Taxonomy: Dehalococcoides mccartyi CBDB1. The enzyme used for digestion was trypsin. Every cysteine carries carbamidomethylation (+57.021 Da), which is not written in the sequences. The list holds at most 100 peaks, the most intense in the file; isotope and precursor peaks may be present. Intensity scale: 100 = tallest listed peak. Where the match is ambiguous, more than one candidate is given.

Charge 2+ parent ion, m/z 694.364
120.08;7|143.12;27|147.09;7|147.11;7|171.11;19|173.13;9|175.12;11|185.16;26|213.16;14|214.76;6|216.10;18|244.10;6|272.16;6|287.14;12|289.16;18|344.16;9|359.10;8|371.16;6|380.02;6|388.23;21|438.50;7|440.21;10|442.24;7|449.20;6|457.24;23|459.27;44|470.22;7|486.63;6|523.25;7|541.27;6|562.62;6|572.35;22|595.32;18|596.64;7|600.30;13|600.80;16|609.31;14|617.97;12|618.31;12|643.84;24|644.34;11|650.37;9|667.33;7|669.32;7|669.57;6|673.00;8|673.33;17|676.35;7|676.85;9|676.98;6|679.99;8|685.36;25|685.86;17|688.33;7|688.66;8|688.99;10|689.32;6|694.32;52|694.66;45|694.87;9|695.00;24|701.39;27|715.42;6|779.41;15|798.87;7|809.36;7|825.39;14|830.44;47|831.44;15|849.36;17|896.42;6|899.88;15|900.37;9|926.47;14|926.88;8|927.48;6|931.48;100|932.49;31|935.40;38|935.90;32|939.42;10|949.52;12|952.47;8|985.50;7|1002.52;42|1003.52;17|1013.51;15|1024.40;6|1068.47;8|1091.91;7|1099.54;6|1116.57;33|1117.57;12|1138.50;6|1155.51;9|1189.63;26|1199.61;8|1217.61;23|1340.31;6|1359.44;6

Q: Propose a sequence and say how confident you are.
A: GITNATEEIAVNR, almost certain

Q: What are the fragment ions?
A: 143.12 (a2) | 171.11 (b2) | 175.12 (y1) | 216.10 (int TN) | 272.16 (b3) | 287.14 (int TNA) | 289.16 (y2) | 388.23 (y3) | 440.21 (b5-NH3) | 442.24 (y4-NH3) | 457.24 (b5) | 459.27 (y4) | 541.27 (b6-NH3) | 572.35 (y5) | 600.30 (y11-H2O^2+) | 600.80 (y11-NH3^2+) | 609.31 (y11^2+) | 669.32 (b7-H2O) | 685.36 (parent-H2O^2+) | 685.86 (parent-H2O^2+ iso1) | 701.39 (y6) | 830.44 (y7) | 831.44 (y7 iso1) | 931.48 (y8) | 932.49 (y8 iso1) | 985.50 (y9-NH3) | 1002.52 (y9) | 1003.52 (y9 iso1) | 1116.57 (y10) | 1117.57 (y10 iso1) | 1199.61 (y11-H2O) | 1217.61 (y11)

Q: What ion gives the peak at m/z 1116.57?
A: m/z 1116.57 is labelled y10, which refers to the last 10 residues (NATEEIAVNR), charge 1+.

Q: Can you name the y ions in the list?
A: y1, y2, y3, y4, y5, y6, y7, y8, y9, y10 and y11.